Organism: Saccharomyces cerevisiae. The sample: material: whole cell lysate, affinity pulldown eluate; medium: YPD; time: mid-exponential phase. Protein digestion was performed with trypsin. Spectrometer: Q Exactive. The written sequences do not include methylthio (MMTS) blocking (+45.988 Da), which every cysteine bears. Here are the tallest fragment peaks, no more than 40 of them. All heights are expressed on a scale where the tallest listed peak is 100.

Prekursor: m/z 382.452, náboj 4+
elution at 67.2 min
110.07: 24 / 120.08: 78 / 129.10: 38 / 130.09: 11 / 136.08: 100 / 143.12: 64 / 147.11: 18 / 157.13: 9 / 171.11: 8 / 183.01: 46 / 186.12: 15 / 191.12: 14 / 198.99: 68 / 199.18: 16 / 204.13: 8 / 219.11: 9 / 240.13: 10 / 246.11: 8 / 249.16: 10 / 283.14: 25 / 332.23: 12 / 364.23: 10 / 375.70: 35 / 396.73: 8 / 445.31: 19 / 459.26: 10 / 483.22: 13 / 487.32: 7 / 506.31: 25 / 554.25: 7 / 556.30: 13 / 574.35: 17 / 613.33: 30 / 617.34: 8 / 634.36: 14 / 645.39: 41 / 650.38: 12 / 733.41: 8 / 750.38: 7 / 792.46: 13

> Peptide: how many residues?
13 residues in total.

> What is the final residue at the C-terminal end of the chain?
K, that is, lysine.

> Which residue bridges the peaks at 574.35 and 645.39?
Gap: 71.04 | Match: alanine (A) | Residue mass: 71.04

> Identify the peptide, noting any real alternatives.
1. EKNEAYFAELGKK	high, 99%

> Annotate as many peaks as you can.
Imm-F (120.08) | y1-H2O+ (129.10) | y1-NH3+ (130.09) | Imm-Y (136.08) | y1+ (147.11) | b2-H2O+ (240.13) | y3+ (332.23) | y7++ (396.73) | y4+ (445.31) | b4-H2O+ (483.22) | b5-H2O+ (554.25) | y5+ (574.35) | y6+ (645.39) | y7+ (792.46)

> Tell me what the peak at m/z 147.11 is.
The peak at m/z 147.11 belongs to y1+, i.e. the last residue (K), charge 1+.